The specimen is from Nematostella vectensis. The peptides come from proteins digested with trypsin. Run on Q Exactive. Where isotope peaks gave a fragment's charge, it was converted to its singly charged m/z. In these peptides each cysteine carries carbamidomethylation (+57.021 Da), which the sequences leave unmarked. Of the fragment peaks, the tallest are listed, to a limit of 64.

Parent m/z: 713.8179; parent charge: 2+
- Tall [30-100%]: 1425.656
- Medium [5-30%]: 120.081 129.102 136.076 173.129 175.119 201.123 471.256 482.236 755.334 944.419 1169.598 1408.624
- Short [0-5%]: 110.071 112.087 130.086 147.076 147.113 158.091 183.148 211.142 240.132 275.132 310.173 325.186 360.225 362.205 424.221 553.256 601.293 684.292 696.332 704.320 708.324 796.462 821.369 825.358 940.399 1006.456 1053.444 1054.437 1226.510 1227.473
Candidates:
* SLGDNGQAMENYK | 50%
* SIGDNGQAMENYK | 50%
Peak annotations, taking the likeliest candidate: 173.129 -> a_2; 129.102 -> y_1-H2O; 136.076 -> immonium Y; 755.334 -> y_6; 201.123 -> b_2; 147.113 -> y_1; 1226.510 -> y_11; 424.221 -> y_3; 684.292 -> y_5; 553.256 -> y_4; 130.086 -> y_1-NH3; 310.173 -> y_2; 240.132 -> b_3-H2O